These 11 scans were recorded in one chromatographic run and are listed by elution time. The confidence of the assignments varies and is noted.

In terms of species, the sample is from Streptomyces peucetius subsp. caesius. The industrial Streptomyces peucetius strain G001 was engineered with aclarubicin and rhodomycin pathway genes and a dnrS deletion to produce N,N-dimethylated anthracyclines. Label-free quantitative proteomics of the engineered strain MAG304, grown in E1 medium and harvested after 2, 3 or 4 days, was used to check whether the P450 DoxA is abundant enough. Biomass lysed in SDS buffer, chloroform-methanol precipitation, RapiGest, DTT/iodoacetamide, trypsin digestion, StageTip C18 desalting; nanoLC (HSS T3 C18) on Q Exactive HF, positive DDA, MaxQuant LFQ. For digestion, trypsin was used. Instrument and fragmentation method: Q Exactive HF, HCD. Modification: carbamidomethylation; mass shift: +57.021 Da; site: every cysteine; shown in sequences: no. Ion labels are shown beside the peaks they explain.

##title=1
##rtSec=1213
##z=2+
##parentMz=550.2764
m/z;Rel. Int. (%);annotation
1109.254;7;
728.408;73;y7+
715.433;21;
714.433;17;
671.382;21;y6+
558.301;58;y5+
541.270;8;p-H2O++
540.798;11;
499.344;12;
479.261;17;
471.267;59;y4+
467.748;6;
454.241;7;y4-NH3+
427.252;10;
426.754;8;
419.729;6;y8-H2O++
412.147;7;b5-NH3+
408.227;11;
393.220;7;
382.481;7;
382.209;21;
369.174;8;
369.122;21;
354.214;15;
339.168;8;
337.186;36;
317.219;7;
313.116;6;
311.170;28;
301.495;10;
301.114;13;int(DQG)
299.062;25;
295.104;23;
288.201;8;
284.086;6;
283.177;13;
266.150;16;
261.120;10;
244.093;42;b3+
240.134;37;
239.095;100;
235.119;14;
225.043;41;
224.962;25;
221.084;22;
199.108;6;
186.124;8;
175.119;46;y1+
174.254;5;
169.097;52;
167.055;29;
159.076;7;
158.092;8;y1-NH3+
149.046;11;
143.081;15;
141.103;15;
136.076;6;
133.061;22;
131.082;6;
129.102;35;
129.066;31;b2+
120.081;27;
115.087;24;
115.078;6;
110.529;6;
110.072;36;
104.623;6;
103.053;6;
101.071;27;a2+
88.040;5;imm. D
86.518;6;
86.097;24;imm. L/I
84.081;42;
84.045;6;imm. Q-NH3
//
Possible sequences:
1. GADQGLSPAQR	good, 90%
Formula: C44H74N16O17 | Error: -3.2 ppm

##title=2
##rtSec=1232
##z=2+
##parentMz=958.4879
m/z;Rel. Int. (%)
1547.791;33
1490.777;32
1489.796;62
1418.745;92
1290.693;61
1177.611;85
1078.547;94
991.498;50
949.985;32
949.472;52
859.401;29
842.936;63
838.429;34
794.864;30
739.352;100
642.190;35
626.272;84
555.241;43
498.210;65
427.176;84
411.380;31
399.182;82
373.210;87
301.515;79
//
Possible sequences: unidentified

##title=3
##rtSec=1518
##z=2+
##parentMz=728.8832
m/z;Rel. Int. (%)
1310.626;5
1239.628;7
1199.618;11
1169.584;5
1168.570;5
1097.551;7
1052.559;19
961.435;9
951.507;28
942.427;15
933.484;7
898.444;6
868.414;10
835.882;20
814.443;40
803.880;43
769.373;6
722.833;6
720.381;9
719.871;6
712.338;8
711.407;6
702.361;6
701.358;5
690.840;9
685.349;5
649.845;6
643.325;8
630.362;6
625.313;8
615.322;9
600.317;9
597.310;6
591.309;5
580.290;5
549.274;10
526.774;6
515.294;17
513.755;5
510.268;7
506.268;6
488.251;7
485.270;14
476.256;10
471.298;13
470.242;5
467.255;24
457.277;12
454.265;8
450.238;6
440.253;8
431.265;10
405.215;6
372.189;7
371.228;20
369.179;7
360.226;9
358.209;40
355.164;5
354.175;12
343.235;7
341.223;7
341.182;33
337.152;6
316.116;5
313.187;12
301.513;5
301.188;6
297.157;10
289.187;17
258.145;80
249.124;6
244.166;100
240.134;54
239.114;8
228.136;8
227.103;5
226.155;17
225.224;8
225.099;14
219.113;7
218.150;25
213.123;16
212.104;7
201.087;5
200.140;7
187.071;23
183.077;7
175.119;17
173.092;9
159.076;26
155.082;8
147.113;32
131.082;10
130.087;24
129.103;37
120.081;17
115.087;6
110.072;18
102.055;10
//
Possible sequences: unknown

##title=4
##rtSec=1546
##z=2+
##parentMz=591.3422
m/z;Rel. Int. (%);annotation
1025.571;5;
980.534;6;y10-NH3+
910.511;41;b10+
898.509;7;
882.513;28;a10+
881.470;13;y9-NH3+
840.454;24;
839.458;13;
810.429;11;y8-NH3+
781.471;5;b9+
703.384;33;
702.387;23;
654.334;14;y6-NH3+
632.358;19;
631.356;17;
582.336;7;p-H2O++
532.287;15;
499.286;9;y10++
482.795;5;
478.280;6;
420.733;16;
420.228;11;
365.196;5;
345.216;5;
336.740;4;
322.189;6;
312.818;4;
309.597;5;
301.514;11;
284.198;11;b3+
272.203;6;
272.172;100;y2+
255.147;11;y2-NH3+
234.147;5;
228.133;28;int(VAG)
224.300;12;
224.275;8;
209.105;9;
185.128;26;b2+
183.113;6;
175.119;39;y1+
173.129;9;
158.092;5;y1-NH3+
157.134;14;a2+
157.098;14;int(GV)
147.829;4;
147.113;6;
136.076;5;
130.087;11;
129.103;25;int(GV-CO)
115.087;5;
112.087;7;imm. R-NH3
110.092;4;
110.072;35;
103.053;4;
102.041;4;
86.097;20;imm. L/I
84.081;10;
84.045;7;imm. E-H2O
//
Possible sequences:
1. ALVAGVGGREPR	fair, 80%

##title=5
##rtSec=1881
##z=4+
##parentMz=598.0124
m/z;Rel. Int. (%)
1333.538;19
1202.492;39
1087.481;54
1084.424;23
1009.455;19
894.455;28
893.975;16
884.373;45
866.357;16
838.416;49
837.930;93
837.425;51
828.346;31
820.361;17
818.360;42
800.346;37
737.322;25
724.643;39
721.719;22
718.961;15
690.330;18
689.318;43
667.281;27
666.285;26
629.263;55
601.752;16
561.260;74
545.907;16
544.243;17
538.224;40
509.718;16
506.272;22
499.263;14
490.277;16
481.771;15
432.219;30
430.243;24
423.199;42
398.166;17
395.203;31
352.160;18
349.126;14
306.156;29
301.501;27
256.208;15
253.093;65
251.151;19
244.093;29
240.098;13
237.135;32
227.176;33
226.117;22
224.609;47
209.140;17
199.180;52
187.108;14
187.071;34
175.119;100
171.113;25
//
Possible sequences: no peptide assigned

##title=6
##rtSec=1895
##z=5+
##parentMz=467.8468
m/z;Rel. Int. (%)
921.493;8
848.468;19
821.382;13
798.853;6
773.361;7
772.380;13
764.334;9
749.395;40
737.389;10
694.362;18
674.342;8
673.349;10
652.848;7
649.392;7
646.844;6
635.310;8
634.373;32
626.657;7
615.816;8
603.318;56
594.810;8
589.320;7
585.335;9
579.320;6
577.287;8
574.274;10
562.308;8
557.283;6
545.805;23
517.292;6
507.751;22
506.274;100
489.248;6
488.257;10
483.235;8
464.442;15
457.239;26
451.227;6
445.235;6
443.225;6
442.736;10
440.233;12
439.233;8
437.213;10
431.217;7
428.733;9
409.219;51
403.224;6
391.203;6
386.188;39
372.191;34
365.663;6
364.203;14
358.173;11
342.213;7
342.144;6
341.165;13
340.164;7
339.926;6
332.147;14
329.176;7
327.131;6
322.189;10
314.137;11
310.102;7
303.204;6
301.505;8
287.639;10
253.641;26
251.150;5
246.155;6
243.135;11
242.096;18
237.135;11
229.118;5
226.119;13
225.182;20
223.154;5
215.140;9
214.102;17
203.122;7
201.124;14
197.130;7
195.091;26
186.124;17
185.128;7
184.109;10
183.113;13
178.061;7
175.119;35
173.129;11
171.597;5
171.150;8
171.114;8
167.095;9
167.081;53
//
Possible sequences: unassigned

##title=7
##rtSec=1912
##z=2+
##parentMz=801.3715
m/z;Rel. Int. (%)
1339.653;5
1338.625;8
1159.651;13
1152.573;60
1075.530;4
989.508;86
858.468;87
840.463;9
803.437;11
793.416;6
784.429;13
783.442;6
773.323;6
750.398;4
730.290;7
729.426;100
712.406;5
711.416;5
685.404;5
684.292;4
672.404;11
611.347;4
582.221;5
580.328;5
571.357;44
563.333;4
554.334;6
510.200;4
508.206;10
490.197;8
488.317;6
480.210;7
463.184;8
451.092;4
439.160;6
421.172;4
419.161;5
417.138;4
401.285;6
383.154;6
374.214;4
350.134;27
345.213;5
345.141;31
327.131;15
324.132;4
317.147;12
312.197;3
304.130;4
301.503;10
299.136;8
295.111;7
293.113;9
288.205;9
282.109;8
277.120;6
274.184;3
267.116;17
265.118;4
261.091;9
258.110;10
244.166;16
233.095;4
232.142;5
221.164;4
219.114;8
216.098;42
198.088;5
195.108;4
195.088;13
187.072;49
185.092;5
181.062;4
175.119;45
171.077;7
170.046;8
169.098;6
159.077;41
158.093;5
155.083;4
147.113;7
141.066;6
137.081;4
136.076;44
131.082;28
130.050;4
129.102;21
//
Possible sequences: no confident match

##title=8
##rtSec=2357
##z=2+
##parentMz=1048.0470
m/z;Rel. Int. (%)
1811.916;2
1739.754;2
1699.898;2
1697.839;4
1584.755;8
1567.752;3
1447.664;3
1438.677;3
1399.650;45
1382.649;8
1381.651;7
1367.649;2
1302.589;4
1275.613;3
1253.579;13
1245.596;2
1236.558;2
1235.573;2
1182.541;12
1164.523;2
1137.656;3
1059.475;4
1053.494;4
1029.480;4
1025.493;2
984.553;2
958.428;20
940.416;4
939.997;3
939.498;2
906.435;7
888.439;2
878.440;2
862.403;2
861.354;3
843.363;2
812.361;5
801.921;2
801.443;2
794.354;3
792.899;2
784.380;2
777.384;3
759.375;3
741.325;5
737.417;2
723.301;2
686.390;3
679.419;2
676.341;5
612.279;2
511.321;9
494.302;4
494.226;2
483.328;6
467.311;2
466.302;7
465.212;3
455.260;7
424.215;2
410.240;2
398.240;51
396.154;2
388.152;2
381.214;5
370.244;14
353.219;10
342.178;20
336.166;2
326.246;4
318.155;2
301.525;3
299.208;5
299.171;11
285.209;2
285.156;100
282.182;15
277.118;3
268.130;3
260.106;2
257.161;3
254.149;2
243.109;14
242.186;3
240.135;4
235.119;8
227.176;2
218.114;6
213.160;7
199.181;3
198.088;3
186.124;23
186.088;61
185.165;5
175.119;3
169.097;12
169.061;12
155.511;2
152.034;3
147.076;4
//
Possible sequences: no reliable match

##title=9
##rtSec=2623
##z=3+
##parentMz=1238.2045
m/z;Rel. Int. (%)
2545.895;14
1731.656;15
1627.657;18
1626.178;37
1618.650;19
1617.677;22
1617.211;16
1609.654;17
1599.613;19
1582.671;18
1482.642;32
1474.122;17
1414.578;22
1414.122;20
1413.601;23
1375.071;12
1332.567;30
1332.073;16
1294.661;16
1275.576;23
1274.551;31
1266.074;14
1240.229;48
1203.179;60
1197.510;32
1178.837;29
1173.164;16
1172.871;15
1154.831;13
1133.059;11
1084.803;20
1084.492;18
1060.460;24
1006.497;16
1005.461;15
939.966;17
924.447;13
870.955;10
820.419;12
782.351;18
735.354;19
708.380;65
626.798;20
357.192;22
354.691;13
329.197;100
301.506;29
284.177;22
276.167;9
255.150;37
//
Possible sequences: no reliable match

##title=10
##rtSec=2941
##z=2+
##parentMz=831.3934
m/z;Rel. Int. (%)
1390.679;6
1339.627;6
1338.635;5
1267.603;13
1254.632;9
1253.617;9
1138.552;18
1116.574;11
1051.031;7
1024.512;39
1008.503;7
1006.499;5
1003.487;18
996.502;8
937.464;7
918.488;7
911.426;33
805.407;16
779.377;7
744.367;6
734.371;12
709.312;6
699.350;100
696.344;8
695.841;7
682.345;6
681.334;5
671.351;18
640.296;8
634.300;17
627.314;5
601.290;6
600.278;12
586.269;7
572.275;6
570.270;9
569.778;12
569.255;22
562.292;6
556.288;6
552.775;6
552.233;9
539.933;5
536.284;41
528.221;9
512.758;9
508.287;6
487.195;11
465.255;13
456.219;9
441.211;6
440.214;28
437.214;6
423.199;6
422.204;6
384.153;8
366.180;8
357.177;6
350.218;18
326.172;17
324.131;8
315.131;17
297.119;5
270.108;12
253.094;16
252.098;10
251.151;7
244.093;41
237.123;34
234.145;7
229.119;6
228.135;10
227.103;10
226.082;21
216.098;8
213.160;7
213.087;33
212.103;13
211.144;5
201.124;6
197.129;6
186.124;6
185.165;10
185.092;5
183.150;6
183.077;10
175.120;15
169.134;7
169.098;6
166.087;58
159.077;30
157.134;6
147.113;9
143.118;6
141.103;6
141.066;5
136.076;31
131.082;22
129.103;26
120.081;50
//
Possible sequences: no peptide assigned

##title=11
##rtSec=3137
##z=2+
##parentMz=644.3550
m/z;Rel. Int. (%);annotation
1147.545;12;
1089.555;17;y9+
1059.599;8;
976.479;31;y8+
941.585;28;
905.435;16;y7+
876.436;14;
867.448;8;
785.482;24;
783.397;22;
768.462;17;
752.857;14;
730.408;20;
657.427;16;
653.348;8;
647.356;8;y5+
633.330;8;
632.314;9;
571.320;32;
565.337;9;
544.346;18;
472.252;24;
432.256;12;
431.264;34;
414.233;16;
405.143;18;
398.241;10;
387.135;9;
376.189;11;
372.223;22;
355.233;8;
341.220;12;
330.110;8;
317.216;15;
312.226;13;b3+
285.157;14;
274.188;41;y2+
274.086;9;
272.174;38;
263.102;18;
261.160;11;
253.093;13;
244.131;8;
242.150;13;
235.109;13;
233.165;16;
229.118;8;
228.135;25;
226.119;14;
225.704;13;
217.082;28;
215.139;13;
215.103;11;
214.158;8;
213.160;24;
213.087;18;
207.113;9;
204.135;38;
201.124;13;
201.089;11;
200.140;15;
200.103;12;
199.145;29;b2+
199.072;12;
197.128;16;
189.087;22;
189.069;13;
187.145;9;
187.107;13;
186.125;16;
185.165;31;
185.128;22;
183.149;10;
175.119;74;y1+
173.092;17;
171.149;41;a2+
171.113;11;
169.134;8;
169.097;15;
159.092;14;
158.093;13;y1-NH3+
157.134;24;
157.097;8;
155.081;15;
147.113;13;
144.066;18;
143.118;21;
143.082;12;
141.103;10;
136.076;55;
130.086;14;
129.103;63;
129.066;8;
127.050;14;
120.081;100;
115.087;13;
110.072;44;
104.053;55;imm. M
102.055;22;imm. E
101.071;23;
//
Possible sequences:
1. VVIAEELEMVR	fair, 80%